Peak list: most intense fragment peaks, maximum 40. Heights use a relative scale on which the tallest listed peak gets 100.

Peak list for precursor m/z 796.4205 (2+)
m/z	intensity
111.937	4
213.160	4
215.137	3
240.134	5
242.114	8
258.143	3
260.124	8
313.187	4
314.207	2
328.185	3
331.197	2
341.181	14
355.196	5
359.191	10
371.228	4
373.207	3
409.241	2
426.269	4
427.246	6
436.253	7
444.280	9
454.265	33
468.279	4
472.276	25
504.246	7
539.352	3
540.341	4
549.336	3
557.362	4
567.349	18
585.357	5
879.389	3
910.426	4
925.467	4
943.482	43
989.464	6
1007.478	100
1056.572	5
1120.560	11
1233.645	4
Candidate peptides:
1. TGTVLIPGTTQM(+15.99)TQK [highly likely]
Modified residues: oxidation on M12 | Elemental formula: C67H118N18O24S | Share of listed intensity explained: 82% | Observed mass: 1590.826 Da | Order not shown by the fragments: T1-T3, G8-K15
Peak assignments: 213.160 (int. VL); 242.114 (b3-H2O); 258.143 (y2-NH3); 260.124 (b3); 314.207 (int. TVL); 331.197 (a4); 341.181 (b4-H2O); 359.191 (b4); 371.228 (int. GTVL); 444.280 (a5); 454.265 (b5-H2O); 472.276 (b5); 504.246 (y9++); 557.362 (a6); 567.349 (b6-H2O); 585.357 (b6); 910.426 (y8); 943.482 (y9-CH4SO); 989.464 (y9-H2O); 1007.478 (y9); 1120.560 (y10); 1233.645 (y11)

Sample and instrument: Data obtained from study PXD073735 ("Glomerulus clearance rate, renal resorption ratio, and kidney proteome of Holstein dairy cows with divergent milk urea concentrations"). The sample originates from Bos taurus. Sample details: strain: German Holstein; material: kidney cortex and medulla; medium: total mixed ration, 15% crude protein. The peptides come from proteins digested with trypsin. Acquisition was done on Q Exactive HF.